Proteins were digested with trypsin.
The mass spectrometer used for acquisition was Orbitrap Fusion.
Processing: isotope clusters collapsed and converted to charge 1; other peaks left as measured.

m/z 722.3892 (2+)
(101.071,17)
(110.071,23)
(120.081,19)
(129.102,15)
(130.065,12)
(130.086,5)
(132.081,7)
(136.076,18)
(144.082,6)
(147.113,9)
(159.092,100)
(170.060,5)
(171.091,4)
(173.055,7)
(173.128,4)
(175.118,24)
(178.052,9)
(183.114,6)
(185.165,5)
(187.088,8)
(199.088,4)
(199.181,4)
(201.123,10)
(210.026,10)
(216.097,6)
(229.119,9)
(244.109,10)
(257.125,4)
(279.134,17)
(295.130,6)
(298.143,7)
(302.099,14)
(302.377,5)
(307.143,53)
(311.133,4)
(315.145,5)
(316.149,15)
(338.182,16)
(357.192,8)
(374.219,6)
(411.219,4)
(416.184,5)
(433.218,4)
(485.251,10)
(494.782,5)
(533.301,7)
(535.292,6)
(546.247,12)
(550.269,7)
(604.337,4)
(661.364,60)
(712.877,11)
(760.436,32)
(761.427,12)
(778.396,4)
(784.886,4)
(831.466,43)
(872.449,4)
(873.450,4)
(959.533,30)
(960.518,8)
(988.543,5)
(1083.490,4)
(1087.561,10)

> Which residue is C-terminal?
R = arginine.

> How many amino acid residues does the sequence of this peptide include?
Length: 14 residues.

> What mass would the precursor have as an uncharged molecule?
1442.764 Da, from (m/z − 1.00728) × 2.

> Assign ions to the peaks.
y1 175.118, y5 533.301, y6 604.337, y7 661.364, y8 760.436, y9 831.466, y10 959.533, b3 357.192, b4 485.251, y11-H2O^2 535.292, int GAS 216.097, int GW 244.109, int QQ 257.125, int WQ 315.145, immonium Q 101.071, immonium W 159.092

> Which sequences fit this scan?
- LGWQQAVGASGTIR [almost certain, 99%]

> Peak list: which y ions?
y1, y5, y6, y7, y8, y9 and y10.

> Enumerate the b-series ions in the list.
b3 and b4.